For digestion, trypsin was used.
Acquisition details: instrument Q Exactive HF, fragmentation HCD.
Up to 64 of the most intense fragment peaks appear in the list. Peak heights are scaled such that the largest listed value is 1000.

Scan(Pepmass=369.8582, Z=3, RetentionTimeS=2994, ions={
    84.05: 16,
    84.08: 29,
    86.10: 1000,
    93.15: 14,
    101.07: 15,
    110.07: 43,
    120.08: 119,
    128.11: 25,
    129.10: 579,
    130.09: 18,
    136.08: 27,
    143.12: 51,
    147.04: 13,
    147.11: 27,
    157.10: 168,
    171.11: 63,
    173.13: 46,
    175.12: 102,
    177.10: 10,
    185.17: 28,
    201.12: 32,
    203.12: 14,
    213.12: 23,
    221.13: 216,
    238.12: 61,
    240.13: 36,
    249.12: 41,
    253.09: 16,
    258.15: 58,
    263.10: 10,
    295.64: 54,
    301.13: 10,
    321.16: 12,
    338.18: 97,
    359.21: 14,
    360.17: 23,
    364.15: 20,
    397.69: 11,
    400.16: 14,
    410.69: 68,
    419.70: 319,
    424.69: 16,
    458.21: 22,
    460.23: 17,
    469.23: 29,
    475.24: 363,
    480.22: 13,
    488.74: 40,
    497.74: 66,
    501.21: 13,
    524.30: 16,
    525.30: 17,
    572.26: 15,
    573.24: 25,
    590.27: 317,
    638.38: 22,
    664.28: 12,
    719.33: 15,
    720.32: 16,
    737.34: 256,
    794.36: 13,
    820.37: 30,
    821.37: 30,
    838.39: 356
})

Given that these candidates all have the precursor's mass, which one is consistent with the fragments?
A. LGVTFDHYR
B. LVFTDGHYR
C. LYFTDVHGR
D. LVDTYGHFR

A

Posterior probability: 99%
Ion assignments:
86.10	imm(L/I)
129.10	int. GV-CO
475.24	y3
838.39	y6
419.70	y6 2+
590.27	y4
737.34	y5
221.13	int. TF-CO
157.10	int. GV
120.08	imm(F)
175.12	y1
338.18	y2
410.69	y6-H2O 2+
497.74	y8 2+
171.11	b2
238.12	y3 2+
258.15	int. GVT
295.64	y4 2+
143.12	a2
173.13	int. VT-CO
110.07	imm(H)
249.12	int. TF
488.74	y8-H2O 2+
240.13	int. GVT-H2O
201.12	int. VT
820.37	y6-H2O
469.23	y7 2+
136.08	imm(Y)
573.24	y4-NH3
360.17	y5-H2O 2+
458.21	y3-NH3
364.15	int. TFD
460.23	y7-H2O 2+
720.32	y5-NH3
253.09	int. DH
719.33	y5-H2O
572.26	y4-H2O
400.16	int. FDH
501.21	int. TFDH
321.16	y2-NH3
301.13	int. HY
263.10	int. FD